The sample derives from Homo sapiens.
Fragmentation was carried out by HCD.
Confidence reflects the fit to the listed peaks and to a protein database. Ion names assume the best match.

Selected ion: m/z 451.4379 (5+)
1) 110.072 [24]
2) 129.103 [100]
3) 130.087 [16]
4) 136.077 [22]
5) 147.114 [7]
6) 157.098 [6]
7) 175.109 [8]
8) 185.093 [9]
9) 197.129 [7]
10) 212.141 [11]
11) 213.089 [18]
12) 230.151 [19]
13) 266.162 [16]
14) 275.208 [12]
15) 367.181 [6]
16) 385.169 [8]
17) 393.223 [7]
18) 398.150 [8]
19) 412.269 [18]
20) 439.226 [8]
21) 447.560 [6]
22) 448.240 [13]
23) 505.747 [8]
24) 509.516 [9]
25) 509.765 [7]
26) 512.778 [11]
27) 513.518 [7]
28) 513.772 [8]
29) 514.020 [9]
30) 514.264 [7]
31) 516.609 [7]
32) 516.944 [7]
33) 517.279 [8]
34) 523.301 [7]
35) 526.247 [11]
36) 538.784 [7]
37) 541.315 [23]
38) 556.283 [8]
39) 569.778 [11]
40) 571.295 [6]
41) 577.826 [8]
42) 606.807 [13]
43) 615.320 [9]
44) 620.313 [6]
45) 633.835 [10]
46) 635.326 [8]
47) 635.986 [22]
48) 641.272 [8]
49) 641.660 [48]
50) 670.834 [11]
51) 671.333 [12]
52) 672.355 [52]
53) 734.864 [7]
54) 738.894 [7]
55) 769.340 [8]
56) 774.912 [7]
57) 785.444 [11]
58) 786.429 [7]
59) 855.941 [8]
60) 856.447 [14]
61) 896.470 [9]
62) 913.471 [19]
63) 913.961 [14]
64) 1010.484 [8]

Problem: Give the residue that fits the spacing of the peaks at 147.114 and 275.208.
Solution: The residue matching the gap of 128.094 is lysine (K), residue mass 128.095.

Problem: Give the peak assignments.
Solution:
147.114	y1 +K
275.208	y2 +K
412.269	y3 +H
541.315	y4 +E
672.355	y5 +M
785.444	y6 +I
393.223	y6++
577.826	y9++ +LQQ
738.894	y12++ +GHQ
516.609	y13+++ +A
855.941	y14++ +Y
913.471	y15++ +D
641.660	y16+++ +P
367.181	b10+++
606.807	b11++ +L
670.834	b12++ +Q
447.560	b12+++
734.864	b13++ +Q
129.103	y1-H2O
130.087	y1-NH3
523.301	y4-H2O
896.470	y7-NH3
448.240	y7-H2O++
512.778	y8-NH3++
185.093	b2-H2O
157.098	b3-H2O++
526.247	b5-NH3
175.109	a2
212.141	internal-TK-H2O
213.089	internal-PD
230.151	internal-TK
266.162	internal-HK
398.150	internal-MEH
641.272	internal-PDYAGH
110.072	Imm-H
136.077	Imm-Y
516.944	y13+++ M+1
517.279	y13+++ M+2
671.333	b12++ M+1
856.447	y14++ M+1

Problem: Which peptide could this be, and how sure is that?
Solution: TTKPDYAGHQLQQIMEHKK
Estimated probability: 0.99

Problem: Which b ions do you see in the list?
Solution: b10, b11, b12 and b13.

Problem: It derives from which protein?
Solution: Snurportin-1 (SNUPN, O95149), residues 296 to 314.

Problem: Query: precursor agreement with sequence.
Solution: Error +7.1 ppm vs. calculated m/z 451.4347.